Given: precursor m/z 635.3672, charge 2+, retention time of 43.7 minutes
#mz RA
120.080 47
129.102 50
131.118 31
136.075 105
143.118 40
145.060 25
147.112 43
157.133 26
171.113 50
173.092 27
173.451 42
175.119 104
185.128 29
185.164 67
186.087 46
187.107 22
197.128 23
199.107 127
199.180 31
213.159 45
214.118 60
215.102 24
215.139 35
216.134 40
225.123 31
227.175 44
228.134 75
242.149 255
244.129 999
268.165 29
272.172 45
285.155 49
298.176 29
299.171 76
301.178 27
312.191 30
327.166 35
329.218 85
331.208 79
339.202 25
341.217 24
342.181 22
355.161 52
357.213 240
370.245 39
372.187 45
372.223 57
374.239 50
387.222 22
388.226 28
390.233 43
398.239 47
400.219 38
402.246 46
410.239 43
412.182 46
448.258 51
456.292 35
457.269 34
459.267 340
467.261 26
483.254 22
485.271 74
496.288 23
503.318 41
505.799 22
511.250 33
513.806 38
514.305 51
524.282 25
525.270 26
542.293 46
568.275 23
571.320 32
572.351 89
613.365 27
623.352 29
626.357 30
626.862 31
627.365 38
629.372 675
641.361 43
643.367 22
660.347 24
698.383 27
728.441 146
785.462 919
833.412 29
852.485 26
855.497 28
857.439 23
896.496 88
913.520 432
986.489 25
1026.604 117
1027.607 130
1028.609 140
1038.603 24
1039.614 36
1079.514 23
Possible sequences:
1. SGVLQGVGIGAGVR	very high
Monoisotopic mass: 1268.7201 Da
Precursor error: -0.2 ppm
Explained intensity: 75%
Bond coverage: 11 of 13
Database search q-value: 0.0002
Measured neutral mass: 1268.720 Da
Residues the ladder does not order: S1-G2, G12-V13
Fragment matches:
143.118,int. GI-CO
145.060,b(2)
171.113,int. GI
175.119,y(1)
185.164,int. VL-CO
186.087,int. QG
213.159,int. VL
214.118,int. GVG
216.134,a(3)
228.134,int. GIG
242.149,int. LQ
244.129,b(3)
285.155,int. QGV
299.171,int. LQG
329.218,a(4)
331.208,y(3)
339.202,b(4)-H2O
341.217,int. VLQ
357.213,b(4)
398.239,int. GVLQ
402.246,y(4)
459.267,y(5)
467.261,b(5)-H2O
485.271,b(5)
513.806,y(11)^2
524.282,b(6)-H2O
525.270,b(6)-NH3
542.293,b(6)
572.351,y(6)
613.365,a(7)
623.352,b(7)-H2O
626.357,prec-H2O^2
626.862,prec-H2O^2 iso1
627.365,prec-H2O^2 iso2
629.372,y(7)
641.361,b(7)
698.383,b(8)
728.441,y(8)
785.462,y(9)
896.496,y(10)-NH3
913.520,y(10)
1026.604,y(11)
1027.607,y(11) iso1
1028.609,y(11) iso2

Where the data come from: The proteins were cleaved with trypsin. Instrument: Orbitrap Fusion; fragmentation: HCD.